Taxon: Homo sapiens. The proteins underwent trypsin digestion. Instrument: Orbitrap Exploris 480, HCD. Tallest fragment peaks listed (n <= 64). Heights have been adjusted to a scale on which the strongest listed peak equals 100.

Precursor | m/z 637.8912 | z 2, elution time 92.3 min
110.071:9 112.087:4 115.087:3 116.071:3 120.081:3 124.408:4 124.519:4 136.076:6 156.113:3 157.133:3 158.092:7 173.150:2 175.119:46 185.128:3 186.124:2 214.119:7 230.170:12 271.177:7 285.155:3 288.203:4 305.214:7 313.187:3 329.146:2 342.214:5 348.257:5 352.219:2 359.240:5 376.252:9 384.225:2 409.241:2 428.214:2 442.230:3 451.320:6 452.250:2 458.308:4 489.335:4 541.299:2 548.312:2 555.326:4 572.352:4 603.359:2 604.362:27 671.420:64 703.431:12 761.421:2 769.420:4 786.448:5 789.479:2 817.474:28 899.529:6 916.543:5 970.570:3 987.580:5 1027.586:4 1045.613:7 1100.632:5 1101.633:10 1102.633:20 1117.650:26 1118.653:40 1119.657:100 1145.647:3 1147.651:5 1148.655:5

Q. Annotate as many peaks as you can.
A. 175.119 -> y1 +R, 288.203 -> y2 +L, 359.240 -> y3 +A, 458.308 -> y4 +V, 572.352 -> y5 +N, 671.420 -> y6 +V, 786.448 -> y7 +D, 899.529 -> y8 +L, 376.252 -> b1 +(tmtpro)-A, 489.335 -> b2 +L, 604.362 -> b3 +D, 703.431 -> b4 +V, 817.474 -> b5 +N, 916.543 -> b6 +V, 987.580 -> b7 +A, 158.092 -> y1-NH3, 271.177 -> y2-NH3, 342.214 -> y3-NH3, 555.326 -> y5-NH3, 769.420 -> y7-NH3, 348.257 -> a1, 789.479 -> a5, 157.133 -> internal AL-CO, 185.128 -> internal AL, 186.124 -> internal VN-CO, 214.119 -> internal VN, 285.155 -> internal NVA, 313.187 -> internal VNV, 329.146 -> internal DVN, 384.225 -> internal VNVA, 428.214 -> internal DVNV, 442.230 -> internal LDVN, 112.087 -> imm R-NH3, 305.214 -> cleaved tag

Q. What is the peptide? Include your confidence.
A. (tmtpro)-ALDVNVALR
Match confidence: confident
Other contenders: none found